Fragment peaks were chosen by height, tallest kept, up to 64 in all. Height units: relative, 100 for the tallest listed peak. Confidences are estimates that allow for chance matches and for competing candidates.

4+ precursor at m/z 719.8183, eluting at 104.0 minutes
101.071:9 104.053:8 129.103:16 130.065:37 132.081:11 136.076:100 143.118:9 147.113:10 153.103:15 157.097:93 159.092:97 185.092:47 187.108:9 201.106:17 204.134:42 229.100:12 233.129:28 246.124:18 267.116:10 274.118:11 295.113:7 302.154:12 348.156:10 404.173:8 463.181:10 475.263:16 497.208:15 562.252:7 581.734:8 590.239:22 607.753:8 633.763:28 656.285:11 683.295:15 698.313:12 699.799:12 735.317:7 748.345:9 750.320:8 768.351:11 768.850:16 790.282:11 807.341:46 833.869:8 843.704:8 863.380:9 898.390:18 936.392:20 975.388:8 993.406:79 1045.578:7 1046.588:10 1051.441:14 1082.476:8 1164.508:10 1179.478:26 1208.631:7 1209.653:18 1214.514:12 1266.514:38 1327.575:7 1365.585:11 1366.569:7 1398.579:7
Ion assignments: 101.071 immonium Q, 104.053 immonium M, 129.103 y1-H2O, 136.076 immonium Y, 147.113 y1, 157.097 a2, 159.092 y4+++, 185.092 b2, 187.108 y2-NH3, 204.134 y2, 246.124 internal-SW-CO, 274.118 internal-SW, 302.154 internal-MGI, 348.156 b3, 404.173 y7++, 463.181 b4, 475.263 y4, 497.208 y9++, 581.734 y10-NH3++, 590.239 y10++, 633.763 y11++, 683.295 y12++, 699.799 b11++, 750.320 y6, 768.351 y14++, 768.850 y14++ isotope, 807.341 y7, 833.869 y15++, 843.704 y21+++, 936.392 y8, 975.388 y9-H2O, 993.406 y9, 1082.476 b8, 1179.478 y10, 1266.514 y11, 1365.585 y12, 1398.579 b11
Rank 1: SPYN[+0.9840]NRWYQMGIVSWGEGC[+57.0215]DRDGK (60%) / SPYNN[+0.9840]RWYQMGIVSWGEGC[+57.0215]DRDGK (20%) / SPYNNRWYQ[+0.9840]MGIVSWGEGC[+57.0215]DRDGK (15%)
Protein's organism: Bos taurus
Measured neutral mass: 2875.244 Da

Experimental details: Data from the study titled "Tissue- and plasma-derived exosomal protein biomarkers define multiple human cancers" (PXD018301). Organisms in this study: Homo sapiens and Mus musculus. The study profiles the proteome of exosomes and exomeres from cancer cell lines, tissue explants, plasma and other bodily fluids to find pan-exosome markers and cancer-specific exosomal protein biomarkers. Recorded for this sample: material: exosomes from cell culture supernatant; extract: sequential ultracentrifugation, tryptic digest. Protein digestion was performed with trypsin. MS/MS fragmentation: HCD.